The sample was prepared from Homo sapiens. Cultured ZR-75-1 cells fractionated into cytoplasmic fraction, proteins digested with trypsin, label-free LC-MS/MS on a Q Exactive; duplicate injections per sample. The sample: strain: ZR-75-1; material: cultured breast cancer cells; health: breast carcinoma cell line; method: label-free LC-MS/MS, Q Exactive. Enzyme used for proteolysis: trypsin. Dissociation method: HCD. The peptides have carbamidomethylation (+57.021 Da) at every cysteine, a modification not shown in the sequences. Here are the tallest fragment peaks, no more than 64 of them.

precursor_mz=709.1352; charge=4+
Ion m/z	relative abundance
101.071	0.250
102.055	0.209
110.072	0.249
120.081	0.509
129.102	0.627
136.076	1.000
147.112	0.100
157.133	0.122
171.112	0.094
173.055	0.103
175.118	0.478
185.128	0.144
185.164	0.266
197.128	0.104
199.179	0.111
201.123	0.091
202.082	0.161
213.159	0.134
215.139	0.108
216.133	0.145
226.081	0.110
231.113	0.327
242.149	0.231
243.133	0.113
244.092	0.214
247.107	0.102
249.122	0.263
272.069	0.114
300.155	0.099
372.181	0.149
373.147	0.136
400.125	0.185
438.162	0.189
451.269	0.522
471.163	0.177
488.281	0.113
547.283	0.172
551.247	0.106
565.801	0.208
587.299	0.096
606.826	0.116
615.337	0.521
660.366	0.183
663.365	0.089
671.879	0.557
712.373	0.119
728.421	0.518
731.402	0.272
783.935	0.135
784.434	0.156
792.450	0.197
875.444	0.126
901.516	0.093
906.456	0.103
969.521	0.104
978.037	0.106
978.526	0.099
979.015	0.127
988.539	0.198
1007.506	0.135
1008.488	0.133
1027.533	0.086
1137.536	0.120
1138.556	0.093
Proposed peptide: [Gln->pyro-Glu]-QYYLSKIEELQLIVNDKSQNLRR
Confidence: near certain
Next best: none found
Modifications: cyclisation to pyroglutamate on the N-terminus
Theoretical neutral mass: 2832.5134 Da
Error: -0.6 ppm
Backbone bonds with an ion: 12 of 22
Order not shown by the fragments: Q1-Y3, S5-I7, N15-D16, K17-R22
Ion assignments: imm(Q) (101.07); imm(E) (102.06); imm(Y) (136.08); y1 (175.12); int(IV-28) (185.16); int(LS) (201.12); int(IV) (213.16); int(IE-28) (215.14); int(SK) (216.13); int(LQ) (242.15); int(IE) (243.13); a2 (247.11); b3 (438.16); y7^2+ (451.27); b4 (551.25); y9^2+ (565.80); y10-17^2+ (606.83); y10^2+ (615.34); y11-17^2+ (663.37); y11^2+ (671.88); y12^2+ (728.42); y13-17^2+ (783.94); y13-17^2+ iso1 (784.43); y13^2+ (792.45); y7 (901.52); y16-17^2+ (969.52); y16^2+ (978.04); b8 (1008.49); b9 (1137.54)